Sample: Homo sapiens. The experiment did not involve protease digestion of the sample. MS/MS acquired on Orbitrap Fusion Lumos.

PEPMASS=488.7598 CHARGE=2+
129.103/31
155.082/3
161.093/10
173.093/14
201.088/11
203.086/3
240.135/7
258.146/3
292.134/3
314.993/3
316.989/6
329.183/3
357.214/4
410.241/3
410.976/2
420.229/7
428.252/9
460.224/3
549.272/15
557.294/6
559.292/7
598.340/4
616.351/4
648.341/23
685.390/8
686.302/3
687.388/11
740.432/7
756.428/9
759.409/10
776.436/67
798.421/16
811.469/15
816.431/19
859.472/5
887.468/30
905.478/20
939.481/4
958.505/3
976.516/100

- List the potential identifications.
  AEKVEKMAA
Chance of being right: 99%

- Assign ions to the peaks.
  - 161.093: y2 +AA
- 292.134: y3 +M
- 420.229: y4 +K
- 549.272: y5 +E
- 648.341: y6 +V
- 776.436: y7 +K
- 905.478: y8 +E
- 201.088: b2 +AE
- 329.183: b3 +K
- 428.252: b4 +V
- 557.294: b5 +E
- 685.390: b6 +K
- 816.431: b7 +M
- 887.468: b8 +A
- 759.409: y7-17
- 410.241: b4-18
- 798.421: b7-18
- 173.093: a2
- 859.472: a8
- 976.516: precursor
- 203.086: internal MA
- 240.135: internal EK-18
- 258.146: internal EK
- 357.214: internal EKV
- 460.224: internal EKMA

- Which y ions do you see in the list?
  y2, y3, y4, y5, y6, y7 and y8.

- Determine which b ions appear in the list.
  b2, b3, b4, b5, b6, b7 and b8.